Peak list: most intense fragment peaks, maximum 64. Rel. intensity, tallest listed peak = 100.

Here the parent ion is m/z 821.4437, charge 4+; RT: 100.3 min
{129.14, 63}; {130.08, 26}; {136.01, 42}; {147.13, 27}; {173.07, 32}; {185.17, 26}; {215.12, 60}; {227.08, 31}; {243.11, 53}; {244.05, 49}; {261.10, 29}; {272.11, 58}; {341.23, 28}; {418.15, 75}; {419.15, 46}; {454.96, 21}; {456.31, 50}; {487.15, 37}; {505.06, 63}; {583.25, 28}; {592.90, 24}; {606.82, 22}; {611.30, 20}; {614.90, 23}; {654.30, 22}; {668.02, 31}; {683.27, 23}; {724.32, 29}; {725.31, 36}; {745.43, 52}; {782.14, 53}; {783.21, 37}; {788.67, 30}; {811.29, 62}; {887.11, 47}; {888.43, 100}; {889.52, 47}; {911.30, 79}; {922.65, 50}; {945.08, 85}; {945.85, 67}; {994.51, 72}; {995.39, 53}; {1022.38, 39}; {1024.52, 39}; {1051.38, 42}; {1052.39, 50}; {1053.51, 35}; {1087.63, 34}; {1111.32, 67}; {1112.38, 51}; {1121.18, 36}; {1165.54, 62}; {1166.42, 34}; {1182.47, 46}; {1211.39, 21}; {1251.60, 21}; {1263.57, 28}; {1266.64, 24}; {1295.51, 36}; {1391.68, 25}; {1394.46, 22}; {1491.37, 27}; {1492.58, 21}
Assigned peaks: 136.01 Y immonium | 147.13 y1 | 341.23 b3 | 418.15 y4 | 456.31 y8^2+ or b4 | 505.06 y5 | 583.25 b10^2+ | 592.90 b16^3+ | 654.30 a6 | 782.14 y7 | 811.29 b7 | 888.43 y17^2+ or b16^2+ | 911.30 y8 | 945.08 y18^2+ or b17^2+ | 994.51 b18^2+ | 1024.52 y9 | 1051.38 b19^2+ | 1052.39 b9 | 1053.51 b9 M+1 | 1111.32 y10 | 1112.38 y10 M+1 | 1165.54 b10 | 1166.42 b10 M+1 | 1182.47 y11 | 1251.60 b23^2+ | 1266.64 b11 | 1295.51 y12
Candidate sequences:
#1 ARLDPEELQITKLPNGLVIASLENYSPSSK (99%)
Modifications: none
Calculated mass: 3281.7507 Da
Error: -1.5 ppm
Matched intensity: 49%
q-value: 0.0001
Protein: Cytochrome b-c1 complex subunit 2, mitochondrial (uqcrc2.L, Q6DE33)
Organism: Xenopus laevis
Neutral mass: 3281.746 Da
Residues the ladder does not order: A1-L3, D4-E7, L8-Q9, K12-G16, L17-V18, N24-Y25, P27-S29

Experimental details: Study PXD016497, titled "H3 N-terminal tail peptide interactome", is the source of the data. Sample species: Xenopus laevis. Conditions of this sample: material: egg extract; extract: biotinylated H3.3 N-terminal tail peptide pull-down, streptavidin beads. Digestion enzyme: trypsin. The instrument was Orbitrap Fusion, and the fragmentation method was HCD. Fragment m/z values are accurate only to about 0.5.